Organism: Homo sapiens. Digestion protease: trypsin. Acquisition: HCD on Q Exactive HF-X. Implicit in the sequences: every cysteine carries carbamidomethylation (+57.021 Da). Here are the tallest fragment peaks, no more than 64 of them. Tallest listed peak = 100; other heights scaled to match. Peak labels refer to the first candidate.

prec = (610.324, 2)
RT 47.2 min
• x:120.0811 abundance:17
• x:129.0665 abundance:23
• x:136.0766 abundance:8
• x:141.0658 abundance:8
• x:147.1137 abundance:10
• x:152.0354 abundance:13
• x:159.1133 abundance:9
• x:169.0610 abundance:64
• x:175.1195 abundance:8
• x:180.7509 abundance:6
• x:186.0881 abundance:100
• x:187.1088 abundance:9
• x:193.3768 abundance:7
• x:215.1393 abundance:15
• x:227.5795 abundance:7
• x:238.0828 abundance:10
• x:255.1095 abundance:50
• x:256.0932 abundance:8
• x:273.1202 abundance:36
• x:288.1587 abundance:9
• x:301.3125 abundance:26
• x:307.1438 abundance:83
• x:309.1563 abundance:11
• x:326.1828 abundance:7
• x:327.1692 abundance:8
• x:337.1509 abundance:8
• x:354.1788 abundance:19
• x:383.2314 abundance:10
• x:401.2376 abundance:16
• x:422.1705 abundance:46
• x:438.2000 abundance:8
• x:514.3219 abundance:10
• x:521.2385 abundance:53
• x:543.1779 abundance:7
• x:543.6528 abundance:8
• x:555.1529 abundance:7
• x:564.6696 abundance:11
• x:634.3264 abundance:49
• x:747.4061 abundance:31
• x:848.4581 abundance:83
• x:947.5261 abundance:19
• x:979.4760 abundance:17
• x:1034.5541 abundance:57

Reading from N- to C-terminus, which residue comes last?
Lysine, i.e. K.

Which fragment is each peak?
147.1137 y1 | 307.1438 y2 | 422.1705 y3 | 521.2385 y4 | 634.3264 y5 | 747.4061 y6 | 848.4581 y7 | 947.5261 y8 | 1034.5541 y9 | 186.0881 b2 | 273.1202 b3 | 309.1563 y5-NH3 2+ | 169.0610 b2-NH3 | 255.1095 b3-H2O | 256.0932 b3-NH3 | 354.1788 b4-H2O | 159.1133 int SV-CO | 187.1088 int SV | 215.1393 int TL | 288.1587 int SVT | 401.2376 int SVTL

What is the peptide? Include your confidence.
GQSVTLIVDCK [0.99]

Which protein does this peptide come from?
Collagen alpha-2(XI) chain (COL11A2, P13942), residues 158 to 168.